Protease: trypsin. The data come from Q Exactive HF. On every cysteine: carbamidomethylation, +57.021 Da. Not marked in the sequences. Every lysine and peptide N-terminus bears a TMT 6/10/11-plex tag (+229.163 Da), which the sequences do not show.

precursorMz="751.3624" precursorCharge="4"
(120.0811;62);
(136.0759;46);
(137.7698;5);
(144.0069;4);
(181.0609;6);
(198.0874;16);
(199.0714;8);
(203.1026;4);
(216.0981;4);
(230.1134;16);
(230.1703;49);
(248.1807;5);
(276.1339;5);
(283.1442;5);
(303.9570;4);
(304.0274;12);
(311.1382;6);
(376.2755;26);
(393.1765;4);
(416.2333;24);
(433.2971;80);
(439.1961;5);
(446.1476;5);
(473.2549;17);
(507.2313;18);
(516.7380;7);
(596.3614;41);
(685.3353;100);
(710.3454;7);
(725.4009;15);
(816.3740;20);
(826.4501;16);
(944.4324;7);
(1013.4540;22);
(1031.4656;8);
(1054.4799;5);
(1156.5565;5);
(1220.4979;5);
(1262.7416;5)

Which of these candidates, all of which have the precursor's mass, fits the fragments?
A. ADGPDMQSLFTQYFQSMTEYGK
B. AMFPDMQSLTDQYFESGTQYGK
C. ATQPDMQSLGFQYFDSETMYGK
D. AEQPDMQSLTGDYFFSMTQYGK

Which one? A, ADGPDMQSLFTQYFQSMTEYGK. How many b and y ions match? 11 for A, 3 for B, 3 for C and 3 for D.

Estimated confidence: 0.99
Ions assigned: Imm-F (120.0811) | Imm-Y (136.0759) | internal-QS-H2O (198.0874) | internal-QS (216.0981) | internal-TQ (230.1134) | intact tag (230.1703) | internal-FQ (276.1339) | internal-YF-CO (283.1442) | internal-YF (311.1382) | y1 (376.2755) | internal-TQY (393.1765) | b2 (416.2333) | y2 (433.2971) | internal-QYF (439.1961) | b3 (473.2549) | y3 (596.3614) | b5 (685.3353) | y4 (725.4009) | b6 (816.3740) | y5 (826.4501) | b7 (944.4324) | b8-H2O (1013.4540) | b8 (1031.4656)